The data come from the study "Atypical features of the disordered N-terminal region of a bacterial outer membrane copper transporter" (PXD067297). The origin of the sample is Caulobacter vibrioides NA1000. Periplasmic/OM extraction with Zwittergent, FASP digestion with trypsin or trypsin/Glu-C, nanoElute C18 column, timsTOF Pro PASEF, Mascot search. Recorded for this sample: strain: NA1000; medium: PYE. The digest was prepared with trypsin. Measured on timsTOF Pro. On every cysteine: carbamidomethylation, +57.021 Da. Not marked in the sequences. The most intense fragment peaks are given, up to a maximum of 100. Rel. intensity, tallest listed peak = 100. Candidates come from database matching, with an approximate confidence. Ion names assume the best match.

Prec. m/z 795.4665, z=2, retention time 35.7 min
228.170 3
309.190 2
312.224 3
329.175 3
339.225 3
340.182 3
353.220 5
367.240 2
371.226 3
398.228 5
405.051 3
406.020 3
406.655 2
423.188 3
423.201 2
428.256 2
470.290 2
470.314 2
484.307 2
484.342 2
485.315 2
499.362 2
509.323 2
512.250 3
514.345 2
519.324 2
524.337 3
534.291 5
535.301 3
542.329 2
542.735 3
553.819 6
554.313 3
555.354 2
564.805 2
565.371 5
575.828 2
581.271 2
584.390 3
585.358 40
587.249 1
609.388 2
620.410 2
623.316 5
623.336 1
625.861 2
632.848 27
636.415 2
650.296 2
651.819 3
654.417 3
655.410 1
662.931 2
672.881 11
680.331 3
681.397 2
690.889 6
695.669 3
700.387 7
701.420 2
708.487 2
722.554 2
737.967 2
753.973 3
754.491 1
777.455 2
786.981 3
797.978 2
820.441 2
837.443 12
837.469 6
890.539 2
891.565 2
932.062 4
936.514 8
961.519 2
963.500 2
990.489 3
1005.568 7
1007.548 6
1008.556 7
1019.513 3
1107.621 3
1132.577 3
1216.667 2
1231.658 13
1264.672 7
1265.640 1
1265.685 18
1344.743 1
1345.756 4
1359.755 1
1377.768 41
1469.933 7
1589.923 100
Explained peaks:
ion	m/z
y5	585.36
y6	700.39
y7	837.44
y8	936.51
y9	1007.55
y10^2+	553.82
y12	1264.67
y12^2+	632.85
y13	1377.77
b5	484.31
b7	654.42
b9	890.54
b10	1005.57
b12	1231.66
b13	1344.74
b13^2+	672.88
y2-H2O	228.17
y4-H2O	470.29
y13-H2O	1359.76
b6-H2O	565.37
b7-H2O	636.42
precursor	1589.92
int PEL	340.18
int LGTV	371.23
y9 M+1	1008.56
Sequences that fit:
* VILGTVAVHDPELVK (confidence 0.99)
PTMs: none | Precursor error: -0.2 ppm | Source protein: 1-(5-phosphoribosyl)-5-[(5-phosphoribosylamino)methylideneamino] imidazole-4-carboxamide isomerase (hisA, Q9A230) | Species: Caulobacter vibrioides | Observed mass: 1588.918 Da | Stretches of unproven order: V1-I2, G4-T5, P11-E12, V14-K15